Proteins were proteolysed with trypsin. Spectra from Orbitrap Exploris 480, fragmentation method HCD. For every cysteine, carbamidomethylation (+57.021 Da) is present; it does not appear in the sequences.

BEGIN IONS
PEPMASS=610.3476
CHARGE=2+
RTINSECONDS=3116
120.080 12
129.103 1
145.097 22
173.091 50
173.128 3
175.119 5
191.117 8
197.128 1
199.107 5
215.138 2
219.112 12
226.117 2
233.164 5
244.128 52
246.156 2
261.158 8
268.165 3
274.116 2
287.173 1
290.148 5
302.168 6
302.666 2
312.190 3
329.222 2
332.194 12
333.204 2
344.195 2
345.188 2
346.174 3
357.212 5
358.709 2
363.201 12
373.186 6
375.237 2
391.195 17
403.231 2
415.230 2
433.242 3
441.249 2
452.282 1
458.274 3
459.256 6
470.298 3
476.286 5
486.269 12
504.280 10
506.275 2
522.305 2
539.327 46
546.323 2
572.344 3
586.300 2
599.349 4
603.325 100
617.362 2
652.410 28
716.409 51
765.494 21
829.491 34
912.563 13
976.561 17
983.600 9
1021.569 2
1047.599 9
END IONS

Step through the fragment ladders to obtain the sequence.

Charge 2+ and m/z 610.3476 put the neutral mass of the precursor at 1218.681 Da.

The y ladder begins at 19.018 (water plus a proton) and is read from the C-terminus:
y1 175.119: +156.101 = R
y2 246.156: +71.037 = A
y4 506.275: +260.119 = a gap that may be L/I + M(+15.99), or P + Y (this step gives no order)
y5 603.325: +97.050 = P
y6 716.409: +113.084 = L/I
y7 829.491: +113.082 = L/I
y8 976.561: +147.070 = F
y9 1047.599: +71.038 = A
The last y ion falls 172.09 short of MH+, which corresponds to a gap that may be A + T (this step gives no order)

b ladder, starting at 1.007 for a proton, read from the N-terminus:
b2 173.091: +172.084 = a gap that may be A + T (this step gives no order)
b3 244.128: +71.037 = A
b4 391.195: +147.067 = F
b5 504.280: +113.085 = L/I
b6 617.362: +113.082 = L/I

These steps get as far as <172.084>AFLLP<260.119>AR, leaving the gaps open. Mass does not tell L from I, so L stands for either.

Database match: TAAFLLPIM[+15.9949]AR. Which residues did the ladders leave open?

TA accounts for the 172.084 gap (calc. 172.085).
IM[+15.9949] accounts for the 260.119 gap (calc. 260.119).
Peptide mass: 1218.679 Da (calculated).

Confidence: 95%
Fragment assignments: 175.119 = y1, 246.156 = y2, 506.275 = y4, 603.325 = y5, 302.168 = y5 2+, 716.409 = y6, 358.709 = y6 2+, 829.491 = y7, 976.561 = y8, 1047.599 = y9, 173.091 = b2, 244.128 = b3, 391.195 = b4, 504.280 = b5, 617.362 = b6, 539.327 = y5-CH4SO, 586.300 = y5-NH3, 652.410 = y6-CH4SO, 765.494 = y7-CH4SO, 912.563 = y8-CH4SO, 983.600 = y9-CH4SO, 226.117 = b3-H2O, 373.186 = b4-H2O, 486.269 = b5-H2O, 599.349 = b6-H2O, 145.097 = a2, 363.201 = a4, 476.286 = a5, 191.117 = AF-CO internal, 219.112 = AF internal, 233.164 = FL-CO internal, 261.158 = FL internal, 290.148 = AAF internal, 332.194 = AFL internal, 403.231 = AAFL internal, 120.080 = immonium F